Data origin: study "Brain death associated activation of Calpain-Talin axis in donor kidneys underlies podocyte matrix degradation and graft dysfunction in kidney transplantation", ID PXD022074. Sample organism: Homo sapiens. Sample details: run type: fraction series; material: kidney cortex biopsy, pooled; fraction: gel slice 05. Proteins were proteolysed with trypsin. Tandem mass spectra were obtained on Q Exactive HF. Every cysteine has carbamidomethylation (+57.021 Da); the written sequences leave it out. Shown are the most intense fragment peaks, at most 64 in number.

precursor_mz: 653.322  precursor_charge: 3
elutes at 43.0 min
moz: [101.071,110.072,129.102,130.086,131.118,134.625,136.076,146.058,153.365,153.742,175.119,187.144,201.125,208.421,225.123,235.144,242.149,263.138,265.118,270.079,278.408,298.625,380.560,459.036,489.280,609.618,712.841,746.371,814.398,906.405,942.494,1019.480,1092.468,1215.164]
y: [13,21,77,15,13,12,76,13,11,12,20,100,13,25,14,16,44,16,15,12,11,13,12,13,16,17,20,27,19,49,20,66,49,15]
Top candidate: IQEYYNKLCQEVTNR, probability 99%
Modified residues: only the fixed ones | Elemental formula: C84H132N24O28S | Calculated monoisotopic mass: 1956.9364 Da | Matched intensity: 39% | Bond coverage: 7 of 14 | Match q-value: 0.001 | From protein: FYVE and coiled-coil domain-containing protein 1 (FYCO1, Q9BQS8) | Protein positions: 1102-1116
Fragment ions:
m/z 136.076: immonium Y
m/z 1019.480: y8+
m/z 906.405: y7+
m/z 242.149: b2+
m/z 746.371: y6+
m/z 712.841: y11++
m/z 175.119: y1+
m/z 489.280: y4+
m/z 225.123: b2-NH3+
m/z 101.071: immonium Q